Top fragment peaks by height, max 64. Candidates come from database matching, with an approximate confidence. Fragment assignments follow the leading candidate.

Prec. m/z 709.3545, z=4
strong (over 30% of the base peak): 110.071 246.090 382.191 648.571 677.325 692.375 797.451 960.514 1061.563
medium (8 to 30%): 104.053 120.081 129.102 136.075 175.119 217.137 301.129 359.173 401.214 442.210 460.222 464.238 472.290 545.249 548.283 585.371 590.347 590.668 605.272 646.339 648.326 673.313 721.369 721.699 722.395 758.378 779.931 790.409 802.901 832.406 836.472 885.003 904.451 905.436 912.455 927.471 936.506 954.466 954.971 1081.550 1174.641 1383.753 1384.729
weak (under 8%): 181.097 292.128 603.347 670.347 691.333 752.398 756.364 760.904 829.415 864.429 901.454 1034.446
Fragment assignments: immonium M (104.053); immonium H (110.071); immonium F (120.081); immonium Y (136.075); y1 (175.119); a2 (217.137); b3 (382.191); y3 (401.214); y7²⁺ (464.238); b4 (545.249); y4 (548.283); y20⁴⁺ (648.326); y20⁴⁺ iso1 (648.571); b5 (673.313); y5 (677.325); y11²⁺ (692.375); y17³⁺ (721.369); y17³⁺ iso1 (721.699); y12-NH3²⁺ (752.398); y12²⁺ (760.904); y6 (790.409); y7 (927.471); b15²⁺ (954.466); b15²⁺ iso1 (954.971); y17²⁺ (1081.550); y11 (1383.753)
Proposed peptide: MIHYQPELC[Propionamide]QHPLFVHIEFPER (70%)

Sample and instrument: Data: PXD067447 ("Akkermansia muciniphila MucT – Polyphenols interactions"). Organism of origin: Akkermansia muciniphila ATCC BAA-835. Proteolysis was carried out with trypsin. Fragmentation was carried out by HCD, with Orbitrap Exploris 480 as the instrument.